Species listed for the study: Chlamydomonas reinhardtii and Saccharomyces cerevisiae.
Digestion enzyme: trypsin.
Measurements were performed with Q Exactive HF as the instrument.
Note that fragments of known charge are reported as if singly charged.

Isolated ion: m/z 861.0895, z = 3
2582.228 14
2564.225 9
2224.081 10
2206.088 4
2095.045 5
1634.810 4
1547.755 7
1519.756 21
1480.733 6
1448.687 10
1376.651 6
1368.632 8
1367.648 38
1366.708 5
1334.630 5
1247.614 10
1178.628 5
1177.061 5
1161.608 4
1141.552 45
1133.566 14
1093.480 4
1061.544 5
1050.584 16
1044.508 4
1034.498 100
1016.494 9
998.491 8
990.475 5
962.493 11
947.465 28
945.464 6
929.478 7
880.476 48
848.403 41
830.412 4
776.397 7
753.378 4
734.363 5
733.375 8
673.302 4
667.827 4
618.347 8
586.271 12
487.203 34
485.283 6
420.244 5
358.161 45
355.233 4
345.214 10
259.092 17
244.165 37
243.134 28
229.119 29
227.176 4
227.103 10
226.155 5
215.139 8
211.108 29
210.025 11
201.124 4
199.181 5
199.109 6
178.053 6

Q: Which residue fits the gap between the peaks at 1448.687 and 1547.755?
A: Delta = 99.068; match: valine (V) (residue mass 99.068).

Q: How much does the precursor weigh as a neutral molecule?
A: Take the m/z, subtract 1.00728, multiply what remains by 3, and you get 2580.247 Da.

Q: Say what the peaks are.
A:
- y(2) +PK, 244.165
- y(3) +T, 345.214
- y(6) +TTA, 618.347
- y(7) +D, 733.375
- y(8) +D, 848.403
- y(9) +V, 947.465
- y(10) +S, 1034.498
- y(11) +V, 1133.566
- y(12) +N, 1247.614
- y(13) +E, 1376.651
- y(18)^2, 998.491
- y(19) +V, 2095.045
- y(20) +E, 2224.081
- y(21)^2 +E, 1177.061
- b(2) +[Acetyl]-SV, 229.119
- b(3) +E, 358.161
- b(4) +E, 487.203
- b(5) +V, 586.271
- b(6) +S, 673.302
- b(8) +KK, 929.478
- b(11) +FEE, 1334.630
- b(11)^2, 667.827
- b(12) +N, 1448.687
- b(13) +V, 1547.755
- b(14) +S, 1634.810
- y(2)-H2O, 226.155
- y(10)-H2O, 1016.494
- y(20)-H2O, 2206.088
- b(2)-H2O, 211.108
- a(2), 201.124
- a(13), 1519.756
- TP internal, 199.109
- EE internal, 259.092

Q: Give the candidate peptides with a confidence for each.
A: [Acetyl]-SVEEVSKKFEENVSVDDTTATPK - 99%

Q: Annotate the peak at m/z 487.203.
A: m/z 487.203 = b(4); the first 4 residues (SVEE), charge 1+.